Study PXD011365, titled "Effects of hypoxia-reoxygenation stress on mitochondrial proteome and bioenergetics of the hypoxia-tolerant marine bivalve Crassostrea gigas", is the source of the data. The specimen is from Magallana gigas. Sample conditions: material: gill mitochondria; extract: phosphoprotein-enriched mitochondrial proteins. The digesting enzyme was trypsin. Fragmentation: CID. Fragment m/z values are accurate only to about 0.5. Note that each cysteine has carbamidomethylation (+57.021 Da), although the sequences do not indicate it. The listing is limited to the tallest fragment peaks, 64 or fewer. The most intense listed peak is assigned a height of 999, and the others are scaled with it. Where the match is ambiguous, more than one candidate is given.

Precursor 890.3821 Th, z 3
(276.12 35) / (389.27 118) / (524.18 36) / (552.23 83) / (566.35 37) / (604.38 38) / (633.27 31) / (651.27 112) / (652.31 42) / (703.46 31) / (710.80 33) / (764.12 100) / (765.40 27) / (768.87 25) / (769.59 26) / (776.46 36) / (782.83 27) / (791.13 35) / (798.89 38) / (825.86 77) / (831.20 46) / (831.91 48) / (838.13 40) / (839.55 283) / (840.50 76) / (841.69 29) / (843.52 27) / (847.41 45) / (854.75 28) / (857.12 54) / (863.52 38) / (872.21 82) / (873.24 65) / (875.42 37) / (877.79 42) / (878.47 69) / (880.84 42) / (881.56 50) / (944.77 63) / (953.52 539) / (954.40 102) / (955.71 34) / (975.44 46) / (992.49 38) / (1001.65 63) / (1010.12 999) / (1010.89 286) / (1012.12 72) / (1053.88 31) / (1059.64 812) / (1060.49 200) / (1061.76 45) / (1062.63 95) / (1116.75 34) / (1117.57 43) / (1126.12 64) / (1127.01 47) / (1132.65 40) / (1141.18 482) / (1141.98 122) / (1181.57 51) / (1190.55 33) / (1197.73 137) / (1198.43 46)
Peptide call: CDLYVINNPCGENEKCVEDNAR
Posterior probability: 99%
Modified residues: only the fixed ones
Calculated mass: 2668.1316 Da
Share of listed intensity explained: 61%
Bond coverage: 11 of 21
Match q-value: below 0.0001
Protein match: Fibrillin-1 (A0A8W8NHU5)
Location: 2750-2771
Residues the ladder does not order: C1-D2, P9-C10, G11-K15, E18-R22
Assigned peaks: 276.12 is b2 | 389.27 is b3 | 552.23 is b4 | 604.38 is y5 | 633.27 is b5-H2O | 651.27 is b5 | 652.31 is b5 M+1 | 703.46 is y6 | 710.80 is y12^2+ | 764.12 is b6 | 839.55 is y14^2+ | 863.52 is y7 | 878.47 is b7 | 953.52 is y16^2+ | 992.49 is b8 | 1010.12 is y17^2+ | 1059.64 is y18^2+ | 1141.18 is y19^2+ | 1197.73 is y20^2+